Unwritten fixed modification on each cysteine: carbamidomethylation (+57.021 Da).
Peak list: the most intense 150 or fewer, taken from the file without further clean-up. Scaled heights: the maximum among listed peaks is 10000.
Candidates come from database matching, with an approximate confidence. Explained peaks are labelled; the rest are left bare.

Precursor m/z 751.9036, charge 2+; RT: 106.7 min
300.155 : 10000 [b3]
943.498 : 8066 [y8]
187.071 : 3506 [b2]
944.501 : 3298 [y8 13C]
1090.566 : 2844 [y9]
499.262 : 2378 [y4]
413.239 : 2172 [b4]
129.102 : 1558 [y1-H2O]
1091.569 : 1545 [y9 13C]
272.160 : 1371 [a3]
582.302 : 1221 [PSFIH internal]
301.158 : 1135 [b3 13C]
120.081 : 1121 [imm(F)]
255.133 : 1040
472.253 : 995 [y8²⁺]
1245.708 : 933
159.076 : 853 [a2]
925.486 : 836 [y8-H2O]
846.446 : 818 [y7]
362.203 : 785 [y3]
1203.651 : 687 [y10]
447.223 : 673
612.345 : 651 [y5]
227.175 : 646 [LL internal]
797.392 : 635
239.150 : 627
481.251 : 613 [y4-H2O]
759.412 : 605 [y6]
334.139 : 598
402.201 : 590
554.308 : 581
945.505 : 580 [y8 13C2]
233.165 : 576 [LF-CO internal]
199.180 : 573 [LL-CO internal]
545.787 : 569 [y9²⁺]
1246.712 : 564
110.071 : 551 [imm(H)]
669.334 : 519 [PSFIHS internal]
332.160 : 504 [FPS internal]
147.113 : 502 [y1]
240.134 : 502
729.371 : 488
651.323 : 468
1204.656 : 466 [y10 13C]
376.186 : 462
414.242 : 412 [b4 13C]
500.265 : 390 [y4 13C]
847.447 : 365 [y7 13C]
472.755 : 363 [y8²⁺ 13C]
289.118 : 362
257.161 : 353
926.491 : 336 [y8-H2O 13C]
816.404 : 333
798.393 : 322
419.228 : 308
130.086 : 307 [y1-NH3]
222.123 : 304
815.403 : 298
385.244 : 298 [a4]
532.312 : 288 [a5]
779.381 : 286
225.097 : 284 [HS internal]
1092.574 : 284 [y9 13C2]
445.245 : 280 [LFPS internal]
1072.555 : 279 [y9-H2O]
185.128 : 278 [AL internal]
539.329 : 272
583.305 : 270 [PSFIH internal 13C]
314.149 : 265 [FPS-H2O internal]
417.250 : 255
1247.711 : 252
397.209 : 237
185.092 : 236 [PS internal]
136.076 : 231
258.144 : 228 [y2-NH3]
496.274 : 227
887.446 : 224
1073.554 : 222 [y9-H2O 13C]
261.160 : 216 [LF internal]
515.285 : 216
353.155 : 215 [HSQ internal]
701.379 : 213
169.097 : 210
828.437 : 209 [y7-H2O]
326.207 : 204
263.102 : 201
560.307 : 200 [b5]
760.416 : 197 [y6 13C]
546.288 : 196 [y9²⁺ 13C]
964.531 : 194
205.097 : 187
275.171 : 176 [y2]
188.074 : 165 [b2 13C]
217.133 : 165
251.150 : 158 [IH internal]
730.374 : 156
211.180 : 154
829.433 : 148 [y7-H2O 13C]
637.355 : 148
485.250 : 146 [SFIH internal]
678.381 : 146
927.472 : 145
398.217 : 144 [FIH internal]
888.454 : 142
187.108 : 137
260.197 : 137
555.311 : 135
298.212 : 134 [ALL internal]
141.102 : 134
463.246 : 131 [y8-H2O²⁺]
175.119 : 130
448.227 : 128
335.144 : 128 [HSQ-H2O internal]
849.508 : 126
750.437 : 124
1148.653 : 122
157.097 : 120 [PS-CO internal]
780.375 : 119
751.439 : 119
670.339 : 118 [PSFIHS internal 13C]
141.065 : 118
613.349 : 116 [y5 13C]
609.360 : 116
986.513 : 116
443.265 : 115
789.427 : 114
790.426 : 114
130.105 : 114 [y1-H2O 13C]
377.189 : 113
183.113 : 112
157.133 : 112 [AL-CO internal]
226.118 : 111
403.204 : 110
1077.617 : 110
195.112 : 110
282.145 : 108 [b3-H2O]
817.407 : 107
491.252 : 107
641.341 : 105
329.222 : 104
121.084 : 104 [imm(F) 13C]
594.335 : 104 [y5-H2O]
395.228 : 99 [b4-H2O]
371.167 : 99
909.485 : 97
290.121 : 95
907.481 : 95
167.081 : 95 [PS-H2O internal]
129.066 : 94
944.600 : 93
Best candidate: DALLFPSFIHSQK (99%)
Formula: C71H107N17O19; Monoisotopic mass: 1501.7929 Da; Mass error: -0.2 ppm; Measured neutral mass: 1501.793 Da; Order taken from the database: D1-A2
Probable co-eluting peptide: KQPALDVLYDVIK (2+), giving b2 257.161, y2 260.197, y5 637.355, y6 750.437, y7 849.508, y8 964.531, y9 1077.617, y10 1148.653, y11 1245.708

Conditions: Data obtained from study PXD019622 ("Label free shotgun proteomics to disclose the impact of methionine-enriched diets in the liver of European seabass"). The sample originates from Dicentrarchus labrax. Experimental condition: material: liver; time: 85 days of feeding. The proteins were cleaved with trypsin. Mass spectrometer: Q Exactive.